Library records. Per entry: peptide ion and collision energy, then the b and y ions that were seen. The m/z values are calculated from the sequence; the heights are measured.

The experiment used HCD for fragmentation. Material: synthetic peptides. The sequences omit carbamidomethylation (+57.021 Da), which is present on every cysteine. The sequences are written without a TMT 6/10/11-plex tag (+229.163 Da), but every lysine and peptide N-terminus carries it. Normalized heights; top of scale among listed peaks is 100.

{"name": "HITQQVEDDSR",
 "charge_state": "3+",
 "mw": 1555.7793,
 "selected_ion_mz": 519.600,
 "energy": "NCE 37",
 "mass_to_charge": [848.374, 837.478, 720.316, 709.419, 621.247, 581.361, 492.205, 480.313, 419.243, 377.178, 367.229, 355.213, 291.184, 262.151, 240.660, 184.118, 175.119],
 "ab": [16, 9, 43, 23, 64, 31, 15, 37, 19, 17, 100, 23, 22, 99, 5, 4, 33],
 "ion": ["y7", "b5", "y6", "b4", "y5", "b3", "y4", "b2", "b5 2+", "y3", "b1", "b4 2+", "b3 2+", "y2", "b2 2+", "b1 2+", "y1"]}

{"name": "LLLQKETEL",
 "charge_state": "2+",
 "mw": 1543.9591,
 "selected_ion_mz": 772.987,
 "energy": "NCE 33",
 "mass_to_charge": [1202.719, 1089.635, 976.551, 848.493, 707.440, 697.481, 642.918, 592.394, 569.422, 527.873, 456.338, 343.254],
 "ab": [30, 28, 23, 17, 100, 16, 36, 57, 30, 24, 41, 50],
 "ion": ["y8", "y7", "y6", "y5", "b8 2+", "b4", "b7 2+", "b6 2+", "b3", "b5 2+", "b2", "b1"]}

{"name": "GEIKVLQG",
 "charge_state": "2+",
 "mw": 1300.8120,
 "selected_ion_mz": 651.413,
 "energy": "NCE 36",
 "mass_to_charge": [1098.729, 1015.635, 985.645, 886.576, 773.508, 613.897, 549.868, 529.318, 493.326, 443.792, 416.234, 317.182, 287.192, 204.098],
 "ab": [5, 6, 10, 26, 20, 66, 100, 20, 86, 54, 32, 2, 9, 5],
 "ion": ["b6", "y7", "b5", "b4", "y5", "b7 2+", "b6 2+", "b3", "b5 2+", "b4 2+", "b2", "y3", "b1", "y2"]}

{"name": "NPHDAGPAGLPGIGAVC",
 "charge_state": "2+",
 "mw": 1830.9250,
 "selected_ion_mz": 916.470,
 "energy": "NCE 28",
 "mass_to_charge": [1554.823, 1426.764, 1313.680, 1159.606, 1068.551, 1046.522, 989.500, 843.439, 827.449, 821.410, 786.418, 777.915, 764.389, 742.396, 713.886, 693.352, 673.334, 657.344, 628.833, 580.307, 578.325, 523.764, 406.175, 344.213, 278.117, 179.048],
 "ab": [3, 7, 3, 96, 3, 14, 10, 3, 27, 10, 4, 50, 11, 28, 33, 16, 100, 23, 4, 44, 5, 25, 5, 6, 13, 12],
 "ion": ["b15", "b13", "b12", "b10", "y12", "b9", "b8", "y9", "b16 2+", "b6", "y8", "b15 2+", "b5", "b14 2+", "b13 2+", "b4", "y7", "b12 2+", "b11 2+", "b10 2+", "b3", "b9 2+", "y4", "b1", "y2", "y1"]}

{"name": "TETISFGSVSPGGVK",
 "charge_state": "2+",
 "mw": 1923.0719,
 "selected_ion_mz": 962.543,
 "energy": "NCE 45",
 "mass_to_charge": [1052.546, 1016.594, 965.514, 908.493, 773.472, 761.424, 686.440, 674.392, 589.387, 561.308, 532.366, 475.344, 460.260, 376.276, 331.218],
 "ab": [6, 2, 13, 6, 13, 25, 42, 30, 11, 91, 9, 21, 97, 100, 65],
 "ion": ["b8", "y9", "b7", "b6", "y6", "b5", "y5", "b4", "y4", "b3", "y3", "y2", "b2", "y1", "b1"]}

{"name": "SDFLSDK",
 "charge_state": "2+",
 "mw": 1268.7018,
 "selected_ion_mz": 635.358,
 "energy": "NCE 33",
 "mass_to_charge": [953.514, 894.441, 838.487, 779.414, 692.382, 691.419, 579.298, 578.335, 491.303, 432.229, 376.276, 317.202],
 "ab": [7, 36, 28, 6, 17, 14, 28, 27, 10, 72, 100, 14],
 "ion": ["y6", "b6", "y5", "b5", "b4", "y4", "b3", "y3", "y2", "b2", "y1", "b1"]}

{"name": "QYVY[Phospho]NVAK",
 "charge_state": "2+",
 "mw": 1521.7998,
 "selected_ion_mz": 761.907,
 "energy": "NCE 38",
 "mass_to_charge": [1165.586, 1147.539, 1076.502, 1002.522, 977.433, 903.454, 863.390, 660.424, 620.361, 546.381, 521.292, 447.313, 376.276, 358.229],
 "ab": [30, 18, 21, 19, 28, 21, 13, 21, 41, 20, 62, 55, 74, 100],
 "ion": ["y7", "b7", "b6", "y6", "b5", "y5", "b4", "y4", "b3", "y3", "b2", "y2", "y1", "b1"]}

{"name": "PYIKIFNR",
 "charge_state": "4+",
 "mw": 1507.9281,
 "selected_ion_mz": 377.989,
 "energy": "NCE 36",
 "mass_to_charge": [591.863, 549.314, 510.332, 490.286, 480.818, 453.790, 436.230, 289.162, 175.119],
 "ab": [7, 42, 46, 96, 12, 57, 35, 13, 100],
 "ion": ["y7 2+", "y4", "y6 2+", "b2", "b4 2+", "y5 2+", "y3", "y2", "y1"]}

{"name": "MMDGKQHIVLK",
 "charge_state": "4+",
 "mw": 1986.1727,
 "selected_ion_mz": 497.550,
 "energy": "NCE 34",
 "mass_to_charge": [701.512, 700.383, 643.841, 607.278, 588.428, 575.312, 511.282, 500.281, 492.251, 489.360, 467.258, 460.975, 429.563, 419.789, 376.276, 361.211],
 "ab": [11, 2, 42, 10, 66, 100, 23, 7, 1, 49, 14, 4, 42, 2, 23, 2],
 "ion": ["y4", "b8 2+", "b7 2+", "b3", "y3", "b6 2+", "b5 2+", "b9 3+", "b2", "y2", "b8 3+", "y8 3+", "b7 3+", "y5 2+", "y1", "b1"]}

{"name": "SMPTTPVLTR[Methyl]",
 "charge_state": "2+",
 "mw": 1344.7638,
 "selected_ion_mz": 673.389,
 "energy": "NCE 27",
 "mass_to_charge": [1157.644, 1056.596, 1029.576, 943.512, 898.536, 747.391, 700.435, 599.388, 448.243, 317.202, 290.182, 189.135],
 "ab": [24, 16, 22, 24, 93, 34, 7, 13, 100, 50, 4, 63],
 "ion": ["b9", "b8", "y9", "b7", "y8", "b5", "y6", "y5", "b2", "b1", "y2", "y1"]}

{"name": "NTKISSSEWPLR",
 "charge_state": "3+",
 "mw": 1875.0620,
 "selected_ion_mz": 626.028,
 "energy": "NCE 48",
 "mass_to_charge": [1074.558, 961.474, 874.442, 802.519, 787.410, 746.414, 700.378, 653.374, 588.853, 571.335, 545.337, 501.821, 458.305, 445.261, 401.763, 385.256, 344.213, 288.203, 175.119],
 "ab": [3, 6, 4, 2, 4, 1, 2, 12, 13, 31, 12, 12, 10, 13, 21, 27, 31, 4, 100],
 "ion": ["y9", "y8", "y7", "b3", "y6", "b9 2+", "y5", "b8 2+", "b7 2+", "y4", "b6 2+", "b5 2+", "b4 2+", "b2", "b3 2+", "y3", "b1", "y2", "y1"]}

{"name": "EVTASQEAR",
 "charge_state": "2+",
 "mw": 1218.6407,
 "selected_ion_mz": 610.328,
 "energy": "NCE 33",
 "mass_to_charge": [1045.536, 974.499, 861.442, 845.457, 762.374, 717.398, 630.366, 559.329, 458.281, 359.213, 246.156, 175.119],
 "ab": [13, 57, 32, 14, 23, 14, 16, 13, 22, 44, 100, 43],
 "ion": ["b8", "b7", "y8", "b6", "y7", "b5", "b4", "b3", "b2", "b1", "y2", "y1"]}

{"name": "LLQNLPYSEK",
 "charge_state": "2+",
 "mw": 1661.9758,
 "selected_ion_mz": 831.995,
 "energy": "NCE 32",
 "mass_to_charge": [1320.736, 1287.715, 1207.652, 1158.672, 1079.593, 1071.640, 965.551, 908.577, 852.466, 811.524, 755.414, 698.440, 592.350, 584.397, 505.318, 456.338, 426.737, 376.276, 343.254],
 "ab": [16, 7, 14, 3, 18, 5, 14, 2, 100, 51, 5, 46, 16, 24, 6, 28, 2, 23, 39],
 "ion": ["y9", "b9", "y8", "b8", "y7", "b7", "y6", "b6", "y5", "b5", "y4", "b4", "y3", "b3", "y2", "b2", "y5 2+", "y1", "b1"]}